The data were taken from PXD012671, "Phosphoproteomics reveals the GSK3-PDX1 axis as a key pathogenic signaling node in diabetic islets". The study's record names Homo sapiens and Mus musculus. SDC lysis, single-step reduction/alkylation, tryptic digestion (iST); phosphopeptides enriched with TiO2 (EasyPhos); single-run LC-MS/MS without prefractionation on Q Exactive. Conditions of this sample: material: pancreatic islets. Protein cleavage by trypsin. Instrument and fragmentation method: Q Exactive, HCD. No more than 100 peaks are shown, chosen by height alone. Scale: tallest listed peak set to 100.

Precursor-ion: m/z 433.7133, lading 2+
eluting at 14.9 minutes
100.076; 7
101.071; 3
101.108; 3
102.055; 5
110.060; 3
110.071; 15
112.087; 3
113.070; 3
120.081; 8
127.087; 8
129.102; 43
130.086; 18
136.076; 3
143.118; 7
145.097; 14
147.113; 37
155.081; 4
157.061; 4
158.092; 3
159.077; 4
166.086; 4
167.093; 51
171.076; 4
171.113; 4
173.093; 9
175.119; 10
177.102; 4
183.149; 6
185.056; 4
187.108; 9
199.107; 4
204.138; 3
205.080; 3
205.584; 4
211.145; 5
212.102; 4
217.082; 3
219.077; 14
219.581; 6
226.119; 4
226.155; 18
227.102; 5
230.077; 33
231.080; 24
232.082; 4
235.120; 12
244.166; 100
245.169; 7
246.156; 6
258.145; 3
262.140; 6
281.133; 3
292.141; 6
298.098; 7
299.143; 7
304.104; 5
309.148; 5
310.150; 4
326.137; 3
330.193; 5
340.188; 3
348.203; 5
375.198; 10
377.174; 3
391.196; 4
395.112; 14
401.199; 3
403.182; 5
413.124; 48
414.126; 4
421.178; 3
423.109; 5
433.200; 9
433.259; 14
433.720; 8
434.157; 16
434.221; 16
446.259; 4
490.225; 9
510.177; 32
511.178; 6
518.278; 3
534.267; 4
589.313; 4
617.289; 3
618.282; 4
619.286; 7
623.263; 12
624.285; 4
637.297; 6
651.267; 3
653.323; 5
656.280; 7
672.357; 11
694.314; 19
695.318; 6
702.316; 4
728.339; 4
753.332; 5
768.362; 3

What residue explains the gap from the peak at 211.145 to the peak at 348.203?
The gap is 137.058, which matches histidine (H), residue mass 137.059.

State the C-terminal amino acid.
Lysine [K].

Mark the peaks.
147.113 → y1 +K
244.166 → y2 +P
656.280 → y5 +HC(cam)D
753.332 → y6 +P
377.174 → y6++
211.145 → b2 +LP
348.203 → b3 +H
623.263 → b5 +C(cam)D
129.102 → y1-H2O
130.086 → y1-NH3
226.155 → y2-H2O
330.193 → b3-H2O
490.225 → b4-H2O
183.149 → a2
413.124 → HC(cam)D internal
510.177 → PHC(cam)D internal
101.108 → imm K
110.071 → imm H
245.169 → y2 isotope
414.126 → HC(cam)D internal isotope
511.178 → PHC(cam)D internal isotope

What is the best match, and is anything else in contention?
  LPHC(cam)DPK: 0.95